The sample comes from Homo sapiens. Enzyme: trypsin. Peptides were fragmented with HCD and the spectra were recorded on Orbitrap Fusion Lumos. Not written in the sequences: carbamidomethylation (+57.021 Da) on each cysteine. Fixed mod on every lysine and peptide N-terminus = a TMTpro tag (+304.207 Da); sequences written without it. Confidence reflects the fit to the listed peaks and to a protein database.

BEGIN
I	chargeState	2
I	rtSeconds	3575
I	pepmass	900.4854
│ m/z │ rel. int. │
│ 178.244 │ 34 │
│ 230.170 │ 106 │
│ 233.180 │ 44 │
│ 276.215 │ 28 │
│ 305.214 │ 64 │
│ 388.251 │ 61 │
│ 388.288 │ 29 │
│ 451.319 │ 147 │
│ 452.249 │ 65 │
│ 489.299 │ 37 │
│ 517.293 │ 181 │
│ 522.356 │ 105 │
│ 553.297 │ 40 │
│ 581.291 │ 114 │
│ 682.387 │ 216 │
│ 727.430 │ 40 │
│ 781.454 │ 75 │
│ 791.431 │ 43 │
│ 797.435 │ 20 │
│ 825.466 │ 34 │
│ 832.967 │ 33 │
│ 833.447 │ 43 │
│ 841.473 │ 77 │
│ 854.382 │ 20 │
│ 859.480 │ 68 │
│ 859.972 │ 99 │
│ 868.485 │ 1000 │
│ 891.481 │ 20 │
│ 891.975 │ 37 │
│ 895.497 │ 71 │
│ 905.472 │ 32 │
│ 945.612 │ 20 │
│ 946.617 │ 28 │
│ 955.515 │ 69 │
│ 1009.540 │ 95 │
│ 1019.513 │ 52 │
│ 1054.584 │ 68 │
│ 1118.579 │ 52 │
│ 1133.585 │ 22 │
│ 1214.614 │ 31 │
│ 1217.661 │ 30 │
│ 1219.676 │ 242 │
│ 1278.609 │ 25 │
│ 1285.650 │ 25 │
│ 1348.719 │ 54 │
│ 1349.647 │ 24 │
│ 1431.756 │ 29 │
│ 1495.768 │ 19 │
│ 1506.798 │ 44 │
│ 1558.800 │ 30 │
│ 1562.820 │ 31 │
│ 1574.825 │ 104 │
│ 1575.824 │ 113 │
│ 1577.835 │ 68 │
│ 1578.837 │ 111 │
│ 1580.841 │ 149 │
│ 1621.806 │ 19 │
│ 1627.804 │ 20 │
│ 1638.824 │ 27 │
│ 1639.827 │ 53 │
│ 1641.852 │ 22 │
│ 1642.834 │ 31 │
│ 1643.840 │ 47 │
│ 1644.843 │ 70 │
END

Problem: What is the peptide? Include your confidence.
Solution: {"M[Oxidation]EPLNNVCAK": "99%"}

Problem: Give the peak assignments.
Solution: {"305.21": "whole tag", "451.32": "y1", "452.25": "b1", "517.29": "b2-CH4SO", "522.36": "y2", "553.30": "a2", "581.29": "b2", "682.39": "y3", "727.43": "b4-CH4SO", "781.45": "y4", "791.43": "b4", "841.47": "b5-CH4SO", "868.49": "prec-CH4SO++", "891.48": "prec-H2O++", "891.98": "prec-NH3++", "895.50": "y5", "905.47": "b5", "955.52": "b6-CH4SO", "1009.54": "y6", "1019.51": "b6", "1054.58": "b7-CH4SO", "1118.58": "b7", "1214.61": "b8-CH4SO", "1219.68": "y8", "1278.61": "b8", "1285.65": "b9-CH4SO", "1348.72": "y9", "1349.65": "b9"}